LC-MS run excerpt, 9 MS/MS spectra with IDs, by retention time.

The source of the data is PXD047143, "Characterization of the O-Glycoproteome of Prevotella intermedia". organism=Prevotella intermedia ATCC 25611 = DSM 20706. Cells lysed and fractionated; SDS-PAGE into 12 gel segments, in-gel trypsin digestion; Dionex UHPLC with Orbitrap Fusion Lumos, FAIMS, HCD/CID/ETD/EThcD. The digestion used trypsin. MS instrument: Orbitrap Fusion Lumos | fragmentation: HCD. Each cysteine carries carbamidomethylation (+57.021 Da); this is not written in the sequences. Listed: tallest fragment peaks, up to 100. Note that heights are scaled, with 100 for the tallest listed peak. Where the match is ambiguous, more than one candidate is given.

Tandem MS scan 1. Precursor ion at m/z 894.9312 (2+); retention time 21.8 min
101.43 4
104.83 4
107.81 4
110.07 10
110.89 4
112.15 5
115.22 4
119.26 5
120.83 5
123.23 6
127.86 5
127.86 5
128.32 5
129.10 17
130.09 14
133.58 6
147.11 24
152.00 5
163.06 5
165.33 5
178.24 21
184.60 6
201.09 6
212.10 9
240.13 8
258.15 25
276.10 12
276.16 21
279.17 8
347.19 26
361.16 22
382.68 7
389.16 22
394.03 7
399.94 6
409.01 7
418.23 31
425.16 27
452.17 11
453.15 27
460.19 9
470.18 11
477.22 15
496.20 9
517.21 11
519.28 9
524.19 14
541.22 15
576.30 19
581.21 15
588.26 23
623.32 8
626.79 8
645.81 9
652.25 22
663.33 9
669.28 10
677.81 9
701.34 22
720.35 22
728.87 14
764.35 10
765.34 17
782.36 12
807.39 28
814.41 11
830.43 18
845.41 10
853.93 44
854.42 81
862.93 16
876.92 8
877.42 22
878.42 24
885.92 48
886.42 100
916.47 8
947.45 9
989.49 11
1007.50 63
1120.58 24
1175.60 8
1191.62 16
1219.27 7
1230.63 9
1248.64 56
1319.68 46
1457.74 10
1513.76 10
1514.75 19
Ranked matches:
1. QM(+15.99)GHAGAIISSGSGTAAEK, 0.99
Formula: C72H121N23O28S
Mass error: +0.4 ppm
Bonds covered: 16 of 18
Observed mass: 1787.848 Da
Fragment annotation: 110.07 immonium H | 129.10 y1-18 | 130.09 y1-17 | 147.11 y1 | 201.09 int AE | 212.10 b2-64 | 258.15 y2-18 | 276.10 b2 | 276.16 y2 | 347.19 y3 | 418.23 y4 | 452.17 b4-18 | 453.15 b4-17 | 470.18 b4 | 477.22 b5-64 | 519.28 y5 | 524.19 b5-17 | 541.22 b5 | 576.30 y6 | 581.21 b6-17 | 626.79 b14-18^2 | 652.25 b7-17 | 663.33 y7 | 669.28 b7 | 677.81 b15-17^2 | 720.35 y8 | 728.87 y16^2 | 764.35 b8-18 | 765.34 b8-17 | 782.36 b8 | 807.39 y9 | 862.93 p-64^2 | 878.42 b9-17 | 885.92 p-18^2 | 886.42 p-17^2 | 989.49 y11-18 | 1007.50 y11 | 1120.58 y12 | 1191.62 y13 | 1230.63 y14-18 | 1248.64 y14 | 1319.68 y15 | 1513.76 y17

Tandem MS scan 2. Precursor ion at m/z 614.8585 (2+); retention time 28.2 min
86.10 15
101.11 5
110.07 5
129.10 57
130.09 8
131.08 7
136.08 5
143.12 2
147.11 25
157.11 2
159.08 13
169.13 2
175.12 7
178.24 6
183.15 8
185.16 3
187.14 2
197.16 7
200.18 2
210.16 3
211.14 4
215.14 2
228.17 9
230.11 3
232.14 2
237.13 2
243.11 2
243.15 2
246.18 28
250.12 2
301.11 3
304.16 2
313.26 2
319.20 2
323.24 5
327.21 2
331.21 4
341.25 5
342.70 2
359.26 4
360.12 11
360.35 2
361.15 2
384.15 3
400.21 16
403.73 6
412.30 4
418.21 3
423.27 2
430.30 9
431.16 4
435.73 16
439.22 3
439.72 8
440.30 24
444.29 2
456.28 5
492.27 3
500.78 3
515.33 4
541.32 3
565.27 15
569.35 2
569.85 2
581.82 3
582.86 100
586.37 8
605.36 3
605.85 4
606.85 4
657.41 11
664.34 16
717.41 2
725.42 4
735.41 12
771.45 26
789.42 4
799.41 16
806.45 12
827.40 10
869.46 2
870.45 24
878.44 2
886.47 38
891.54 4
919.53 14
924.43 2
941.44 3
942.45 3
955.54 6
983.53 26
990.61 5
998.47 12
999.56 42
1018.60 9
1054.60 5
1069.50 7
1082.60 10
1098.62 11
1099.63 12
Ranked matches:
1. RVAIPM(+15.99)DAIVK, 0.99
Formula: C54H97N15O15S
Mass error: +1.2 ppm
Bonds covered: 7 of 10
Observed mass: 1227.702 Da
Fragment annotation: 86.10 immonium L/I | 101.11 immonium K | 129.10 y1-18 | 130.09 y1-17 | 147.11 y1 | 228.17 y2-18 | 246.18 y2 | 327.21 b3 | 341.25 y3-18 | 342.70 b6^2 | 359.26 y3 | 360.12 int PM(+15.99)D | 400.21 b7^2 | 412.30 a4 | 423.27 b4-17 | 430.30 y4 | 431.16 int PM(+15.99)DA | 435.73 b8^2 | 440.30 b4 | 492.27 b9^2 | 582.86 p-64^2 | 605.85 p-18^2 | 725.42 y7-64 | 735.41 b7-64 | 789.42 y7 | 799.41 b7 | 806.45 b8-64 | 870.45 b8 | 919.53 b9-64 | 955.54 a9 | 983.53 b9 | 1018.60 b10-64 | 1054.60 y10-18 | 1082.60 b10

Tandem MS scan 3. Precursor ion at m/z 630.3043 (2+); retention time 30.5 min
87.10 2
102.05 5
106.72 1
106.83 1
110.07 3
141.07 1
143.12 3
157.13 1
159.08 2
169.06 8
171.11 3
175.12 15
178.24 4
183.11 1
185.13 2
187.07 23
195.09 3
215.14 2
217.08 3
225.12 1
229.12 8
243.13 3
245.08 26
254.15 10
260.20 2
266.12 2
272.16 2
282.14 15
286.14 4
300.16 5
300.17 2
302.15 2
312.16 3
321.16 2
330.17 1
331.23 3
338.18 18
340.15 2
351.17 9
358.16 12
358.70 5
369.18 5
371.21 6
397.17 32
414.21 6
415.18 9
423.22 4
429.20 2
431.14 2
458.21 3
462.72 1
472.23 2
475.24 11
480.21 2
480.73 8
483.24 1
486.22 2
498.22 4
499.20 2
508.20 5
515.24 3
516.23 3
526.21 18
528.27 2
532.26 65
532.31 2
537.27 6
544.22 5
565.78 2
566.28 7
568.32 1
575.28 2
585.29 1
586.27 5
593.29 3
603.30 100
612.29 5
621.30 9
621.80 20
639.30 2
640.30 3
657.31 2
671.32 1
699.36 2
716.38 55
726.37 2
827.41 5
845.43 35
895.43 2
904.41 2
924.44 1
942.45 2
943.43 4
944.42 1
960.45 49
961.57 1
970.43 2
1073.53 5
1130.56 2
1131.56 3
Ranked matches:
1. EGLDELAGHYR, 0.99
Formula: C54H82N16O19
Mass error: -0.1 ppm
Bonds covered: 10 of 10
Observed mass: 1258.594 Da
Fragment annotation: 102.05 a1 | 110.07 immonium H | 143.12 int GL-28 | 157.13 int LA-28 | 159.08 a2 | 169.06 b2-18 | 171.11 int GL | 175.12 y1 | 185.13 int LA | 187.07 b2 | 195.09 int GH | 215.14 int EL-28 | 217.08 int DE-28 | 225.12 int EL-18 | 229.12 int LD | 243.13 int EL | 245.08 int DE | 266.12 int AGH | 272.16 a3 | 282.14 b3-18 | 286.14 int GLD | 300.16 b3 | 302.15 y5^2 | 321.16 y2-17 | 338.18 y2 | 340.15 int LDE-18 | 358.16 int LDE | 358.70 y6^2 | 397.17 b4-18 | 414.21 y7-18^2 | 415.18 b4 | 423.22 y7^2 | 429.20 int DELA | 458.21 y3-17 | 475.24 y3 | 480.73 y8^2 | 515.24 y4-17 | 516.23 a5 | 526.21 b5-18 | 528.27 y9-18^2 | 532.26 y4 | 537.27 y9^2 | 544.22 b5 | 565.78 y10^2 | 586.27 y5-17 | 603.30 y5 | 621.30 p-18^2 | 639.30 b6-18 | 657.31 b6 | 699.36 y6-17 | 716.38 y6 | 827.41 y7-18 | 845.43 y7 | 904.41 b9-18 | 942.45 y8-18 | 943.43 y8-17 | 960.45 y8 | 1073.53 y9 | 1130.56 y10 | 1131.56 y10+i

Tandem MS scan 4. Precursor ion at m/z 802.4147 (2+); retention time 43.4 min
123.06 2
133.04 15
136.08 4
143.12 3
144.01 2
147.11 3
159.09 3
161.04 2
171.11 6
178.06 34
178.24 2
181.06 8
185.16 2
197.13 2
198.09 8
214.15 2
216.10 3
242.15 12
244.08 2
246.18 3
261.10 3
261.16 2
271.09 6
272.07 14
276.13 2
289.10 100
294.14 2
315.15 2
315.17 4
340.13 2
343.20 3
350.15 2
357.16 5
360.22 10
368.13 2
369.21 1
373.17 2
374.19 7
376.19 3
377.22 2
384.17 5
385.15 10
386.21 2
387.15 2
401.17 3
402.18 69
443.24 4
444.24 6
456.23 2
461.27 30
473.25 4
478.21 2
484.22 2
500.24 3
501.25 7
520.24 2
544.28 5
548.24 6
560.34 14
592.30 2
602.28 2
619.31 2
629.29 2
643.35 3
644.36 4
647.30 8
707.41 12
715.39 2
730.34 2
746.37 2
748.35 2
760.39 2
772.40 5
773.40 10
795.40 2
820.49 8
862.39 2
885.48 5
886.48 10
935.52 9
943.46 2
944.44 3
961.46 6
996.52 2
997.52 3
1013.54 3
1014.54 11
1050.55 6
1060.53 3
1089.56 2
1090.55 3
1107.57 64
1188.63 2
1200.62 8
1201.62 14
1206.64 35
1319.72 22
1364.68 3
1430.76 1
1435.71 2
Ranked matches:
1. GLAYWQIEVTGPNR, 0.90
Formula: C73H110N20O21
Mass error: -0.4 ppm
Bonds covered: 9 of 13
Observed mass: 1602.815 Da
Fragment annotation: 136.08 immonium Y | 143.12 a2 | 159.09 immonium W | 171.11 b2 | 214.15 a3 | 242.15 b3 | 386.21 y3 | 443.24 y4 | 544.28 y5 | 643.35 y6 | 772.40 y7 | 885.48 y8 | 1013.54 y9

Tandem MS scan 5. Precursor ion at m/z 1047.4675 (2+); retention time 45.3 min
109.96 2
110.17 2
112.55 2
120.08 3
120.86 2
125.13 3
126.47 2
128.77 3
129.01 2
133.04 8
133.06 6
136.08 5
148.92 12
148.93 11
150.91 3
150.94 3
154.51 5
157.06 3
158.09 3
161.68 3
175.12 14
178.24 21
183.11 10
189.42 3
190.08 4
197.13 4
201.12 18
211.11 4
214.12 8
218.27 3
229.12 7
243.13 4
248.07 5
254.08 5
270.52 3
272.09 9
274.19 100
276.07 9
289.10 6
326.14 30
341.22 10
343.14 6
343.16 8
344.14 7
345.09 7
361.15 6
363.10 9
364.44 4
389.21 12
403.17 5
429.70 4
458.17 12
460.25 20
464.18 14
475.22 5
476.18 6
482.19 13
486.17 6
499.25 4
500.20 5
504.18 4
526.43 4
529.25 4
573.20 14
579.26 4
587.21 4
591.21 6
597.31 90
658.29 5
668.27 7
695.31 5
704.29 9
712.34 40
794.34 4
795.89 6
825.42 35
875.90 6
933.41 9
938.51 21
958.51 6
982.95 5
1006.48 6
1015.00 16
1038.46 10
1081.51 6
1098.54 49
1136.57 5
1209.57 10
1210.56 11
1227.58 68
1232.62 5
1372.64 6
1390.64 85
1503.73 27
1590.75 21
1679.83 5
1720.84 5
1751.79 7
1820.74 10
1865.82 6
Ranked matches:
1. EVDCSLYECIIDHADVR, 0.99
Formula: C87H136N24O32S2
Mass error: +0.5 ppm
Bonds covered: 16 of 16
Observed mass: 2092.920 Da
Fragment annotation: 133.04 immonium C(cam) | 136.08 immonium Y | 158.09 y1-17 | 175.12 y1 | 201.12 a2 | 211.11 b2-18 | 229.12 b2 | 248.07 int CS | 274.19 y2 | 276.07 int DC | 326.14 b3-18 | 343.14 int CSL-18 | 344.14 b3 | 345.09 int DCS-18 | 361.15 int CSL | 363.10 int DCS | 389.21 y3 | 403.17 int ECI | 460.25 y4 | 476.18 a4 | 486.17 b4-18 | 504.18 b4 | 573.20 b5-18 | 591.21 b5 | 597.31 y5 | 695.31 y6-17 | 704.29 b6 | 712.34 y6 | 795.89 y13^2 | 825.42 y7 | 875.90 y14^2 | 933.41 y15^2 | 938.51 y8 | 982.95 y16^2 | 1038.46 p-18^2 | 1081.51 y9-17 | 1098.54 y9 | 1209.57 y10-18 | 1210.56 y10-17 | 1227.58 y10 | 1372.64 y11-18 | 1390.64 y11 | 1503.73 y12 | 1590.75 y13 | 1820.74 b15 | 1865.82 y15

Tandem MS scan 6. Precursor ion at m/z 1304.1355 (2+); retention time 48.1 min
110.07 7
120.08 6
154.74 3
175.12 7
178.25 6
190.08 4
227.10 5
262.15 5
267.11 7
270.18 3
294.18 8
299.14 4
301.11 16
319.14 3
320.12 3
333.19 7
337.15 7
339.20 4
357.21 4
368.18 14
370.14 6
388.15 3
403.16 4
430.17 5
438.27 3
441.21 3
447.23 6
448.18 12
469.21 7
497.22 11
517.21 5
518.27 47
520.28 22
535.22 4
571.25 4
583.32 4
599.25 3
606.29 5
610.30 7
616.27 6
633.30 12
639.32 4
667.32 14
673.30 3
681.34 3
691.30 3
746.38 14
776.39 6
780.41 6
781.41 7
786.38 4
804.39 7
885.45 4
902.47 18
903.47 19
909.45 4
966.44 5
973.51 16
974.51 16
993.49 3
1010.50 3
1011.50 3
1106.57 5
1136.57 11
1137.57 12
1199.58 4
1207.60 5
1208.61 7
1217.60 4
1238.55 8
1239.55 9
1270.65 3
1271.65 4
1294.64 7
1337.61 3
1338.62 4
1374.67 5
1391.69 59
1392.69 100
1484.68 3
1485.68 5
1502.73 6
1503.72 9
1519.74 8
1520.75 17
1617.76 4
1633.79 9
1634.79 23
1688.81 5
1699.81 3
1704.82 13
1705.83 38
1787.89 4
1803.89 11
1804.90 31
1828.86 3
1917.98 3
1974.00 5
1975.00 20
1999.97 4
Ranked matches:
1. VMHELGIETLFVSNASGGMNPEFK, 0.90
Formula: C115H179N29O36S2
Mass error: +2.1 ppm
Bonds covered: 13 of 23
Observed mass: 2606.256 Da
Fragment annotation: 110.07 immonium H | 120.08 immonium F | 294.18 y2 | 368.18 b3 | 497.22 b4 | 520.28 y4 | 610.30 b5 | 667.32 b6 | 780.41 b7 | 909.45 b8 | 966.44 y9 | 1010.50 b9 | 1011.50 b9+i | 1238.55 y12 | 1239.55 y12+i | 1270.65 b11 | 1271.65 b11+i | 1337.61 y13 | 1338.62 y13+i | 1484.68 y14 | 1485.68 y14+i

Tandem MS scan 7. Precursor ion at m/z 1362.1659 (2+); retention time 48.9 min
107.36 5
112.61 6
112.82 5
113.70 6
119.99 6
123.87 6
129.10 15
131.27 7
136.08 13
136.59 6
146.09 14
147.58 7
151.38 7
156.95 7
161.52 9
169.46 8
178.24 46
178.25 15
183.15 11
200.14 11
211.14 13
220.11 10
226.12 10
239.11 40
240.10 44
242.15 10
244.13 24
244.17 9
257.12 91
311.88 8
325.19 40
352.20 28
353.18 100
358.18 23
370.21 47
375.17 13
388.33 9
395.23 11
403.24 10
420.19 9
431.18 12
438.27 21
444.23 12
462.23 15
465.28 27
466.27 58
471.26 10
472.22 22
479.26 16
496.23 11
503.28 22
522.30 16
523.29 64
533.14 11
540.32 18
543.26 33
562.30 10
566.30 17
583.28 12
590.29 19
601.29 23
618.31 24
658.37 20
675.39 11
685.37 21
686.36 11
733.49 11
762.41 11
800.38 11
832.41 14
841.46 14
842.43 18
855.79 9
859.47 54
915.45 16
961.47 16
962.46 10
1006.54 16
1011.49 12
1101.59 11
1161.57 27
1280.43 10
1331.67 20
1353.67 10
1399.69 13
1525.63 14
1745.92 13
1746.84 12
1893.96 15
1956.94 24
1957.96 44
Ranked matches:
1. QQILGYPLM(+15.99)NAM(+15.99)GITAEEIDKNIE, 0.90
Formula: C117H191N29O41S2
Mass error: -0.8 ppm
Bonds covered: 8 of 23
Observed mass: 2722.317 Da
Fragment annotation: 136.08 immonium Y | 183.15 int PL-28 | 211.14 int PL | 239.11 b2-18 | 240.10 b2-17 | 242.15 int QI | 244.13 int DK | 257.12 b2 | 352.20 b3-18 | 353.18 b3-17 | 358.18 int PLM(+15.99) | 370.21 b3 | 431.18 int TAEE | 465.28 b4-18 | 466.27 b4-17 | 471.26 int IDKN | 472.22 int PLM(+15.99)N | 503.28 y4 | 522.30 b5-18 | 523.29 b5-17 | 540.32 b5 | 543.26 int PLM(+15.99)NA | 601.29 y5-17 | 618.31 y5 | 685.37 b6-18 | 686.36 b6-17 | 842.43 y7-18 | 962.46 y17^2 | 1161.57 y10 | 1331.67 y12

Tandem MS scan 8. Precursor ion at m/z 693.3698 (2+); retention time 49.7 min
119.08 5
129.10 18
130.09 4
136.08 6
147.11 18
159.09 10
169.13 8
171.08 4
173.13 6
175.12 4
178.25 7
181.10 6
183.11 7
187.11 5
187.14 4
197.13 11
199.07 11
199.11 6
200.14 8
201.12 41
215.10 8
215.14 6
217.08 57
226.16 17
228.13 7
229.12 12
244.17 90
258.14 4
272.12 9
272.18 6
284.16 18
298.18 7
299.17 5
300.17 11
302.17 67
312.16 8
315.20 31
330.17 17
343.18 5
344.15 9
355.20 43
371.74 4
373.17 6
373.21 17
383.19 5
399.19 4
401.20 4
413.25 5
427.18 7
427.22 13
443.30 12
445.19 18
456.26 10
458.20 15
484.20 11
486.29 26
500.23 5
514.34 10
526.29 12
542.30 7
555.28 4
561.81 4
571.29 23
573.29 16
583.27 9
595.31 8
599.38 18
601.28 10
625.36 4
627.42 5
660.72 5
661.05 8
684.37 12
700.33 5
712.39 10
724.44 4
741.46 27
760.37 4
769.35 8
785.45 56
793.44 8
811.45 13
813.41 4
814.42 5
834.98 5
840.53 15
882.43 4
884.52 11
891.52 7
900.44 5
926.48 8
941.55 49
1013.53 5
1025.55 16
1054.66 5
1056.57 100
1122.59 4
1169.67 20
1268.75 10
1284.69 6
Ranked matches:
1. TDIDGVWIIEPK, 0.99
Formula: C64H100N14O20
Mass error: +0.9 ppm
Bonds covered: 11 of 11
Observed mass: 1384.725 Da
Fragment annotation: 129.10 y1-18 | 130.09 y1-17 | 147.11 y1 | 159.09 immonium W | 199.07 b2-18 | 201.12 int DI-28 | 217.08 b2 | 226.16 y2-18 | 229.12 int DI | 244.17 y2 | 272.12 int DGV | 272.18 int WI-28 | 300.17 int WI | 302.17 a3 | 312.16 b3-18 | 330.17 b3 | 343.18 int GVW | 344.15 int DID | 355.20 y3-18 | 373.21 y3 | 413.25 int WII | 427.18 b4-18 | 445.19 b4 | 456.26 int GVWI | 458.20 int DGVW | 484.20 b5-18 | 486.29 y4 | 542.30 int WIIE | 573.29 a6 | 583.27 b6-18 | 599.38 y5 | 601.28 b6 | 684.37 p-18^2 | 769.35 b7-18 | 785.45 y6 | 882.43 b8-18 | 884.52 y7 | 900.44 b8 | 941.55 y8 | 1013.53 b9 | 1056.57 y9 | 1284.69 y11
Looks chimeric with: VPTLDVSVVDLTVNLAKPAK (3+), giving 197.13 b2 | 298.18 b3 | 315.20 y3 | 443.30 y4 | 514.34 y5 | 526.29 b5 | 625.36 b6 | 627.42 y6 | 712.39 b7 | 741.46 y7 | 811.45 b8 | 840.53 y8 | 1025.55 b10 | 1054.66 y10 | 1268.75 y12

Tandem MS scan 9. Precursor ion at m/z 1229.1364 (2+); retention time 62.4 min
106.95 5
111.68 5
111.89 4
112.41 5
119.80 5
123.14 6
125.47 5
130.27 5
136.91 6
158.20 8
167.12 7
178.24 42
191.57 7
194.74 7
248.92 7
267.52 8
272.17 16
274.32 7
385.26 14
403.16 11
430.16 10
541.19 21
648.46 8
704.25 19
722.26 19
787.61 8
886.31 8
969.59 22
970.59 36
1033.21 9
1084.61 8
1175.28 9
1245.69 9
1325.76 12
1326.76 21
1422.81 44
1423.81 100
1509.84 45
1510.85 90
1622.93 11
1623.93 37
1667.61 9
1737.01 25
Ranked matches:
1. EGDEQYLISPGALDMGGLLILPR, 0.90
Formula: C109H177N27O35S
Mass error: -1.6 ppm
Bonds covered: 9 of 22
Observed mass: 2456.258 Da
Fragment annotation: 272.17 y2 | 385.26 y3 | 430.16 int GDEQ | 541.19 b5-18 | 704.25 b6-18 | 722.26 b6 | 969.59 y9 | 1084.61 y10 | 1325.76 y13 | 1422.81 y14 | 1509.84 y15 | 1622.93 y16